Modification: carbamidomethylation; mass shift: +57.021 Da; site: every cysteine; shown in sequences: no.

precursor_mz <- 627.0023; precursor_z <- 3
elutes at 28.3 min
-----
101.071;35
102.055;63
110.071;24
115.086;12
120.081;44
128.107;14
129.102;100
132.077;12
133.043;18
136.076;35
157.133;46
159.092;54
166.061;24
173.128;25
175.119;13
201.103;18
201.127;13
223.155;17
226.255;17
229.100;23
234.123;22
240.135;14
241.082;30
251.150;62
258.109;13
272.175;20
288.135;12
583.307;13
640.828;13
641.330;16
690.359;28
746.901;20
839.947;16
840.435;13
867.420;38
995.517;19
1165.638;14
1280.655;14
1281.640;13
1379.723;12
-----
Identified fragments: y1 at 175.119, y7 at 867.420, y8 at 995.517, y10 at 1165.638, y10++ at 583.307, y11 at 1280.655, y11++ at 640.828, y12 at 1379.723, y12++ at 690.359, y13++ at 746.901, y14++ at 839.947, b2 at 201.127, a2 at 173.128, imm(E) at 102.055, imm(Y) at 136.076, imm(W) at 159.092, y11++ M+1 at 641.330
Call: VTWLVDGLKSEELYAR
Reliability: 0.99
Molecular formula: C86H135N21O26 | Bonds covered: 8 of 15 | Order not shown by the fragments: V1-T2, G7-L8, S10-A15

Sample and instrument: The proteins had been digested by trypsin. The data come from Orbitrap Exploris 480.